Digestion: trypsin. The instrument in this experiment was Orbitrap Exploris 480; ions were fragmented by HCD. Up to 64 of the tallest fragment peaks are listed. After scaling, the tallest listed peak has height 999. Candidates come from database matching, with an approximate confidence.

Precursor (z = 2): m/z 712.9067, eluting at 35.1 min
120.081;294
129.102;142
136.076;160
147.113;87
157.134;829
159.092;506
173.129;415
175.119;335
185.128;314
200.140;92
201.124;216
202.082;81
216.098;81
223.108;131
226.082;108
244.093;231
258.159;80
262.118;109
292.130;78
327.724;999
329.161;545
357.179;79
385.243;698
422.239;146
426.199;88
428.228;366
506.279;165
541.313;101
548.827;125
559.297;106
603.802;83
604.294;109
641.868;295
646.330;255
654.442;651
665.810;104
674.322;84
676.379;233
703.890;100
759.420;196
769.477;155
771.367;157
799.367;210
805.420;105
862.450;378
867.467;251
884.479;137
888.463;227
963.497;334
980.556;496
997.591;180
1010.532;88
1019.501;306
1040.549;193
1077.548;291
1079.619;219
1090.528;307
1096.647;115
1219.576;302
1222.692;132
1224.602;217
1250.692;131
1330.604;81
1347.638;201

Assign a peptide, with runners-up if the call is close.
#1 AAWVLDDIRPLR	very strong

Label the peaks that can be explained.
175.119 y1, 654.442 y5, 769.477 y6, 1096.647 y9, 548.827 y9++, 641.868 y10++, 329.161 b3, 428.228 b4, 541.313 b5, 771.367 b7, 1040.549 b9, 1250.692 b11, 867.467 y7-NH3, 980.556 y8-NH3, 1079.619 y9-NH3, 1222.692 a11, 159.092 immonium W
Probable second peptide in the scan: AIENISYQEAMELSHFGAK [z=3] - 147.113 y1, 185.128 b2, 422.239 y4, 559.297 y5, 646.330 y6, 759.420 y7, 888.463 y8, 1019.501 y9, 1090.528 y10, 1219.576 y11, 1347.638 y12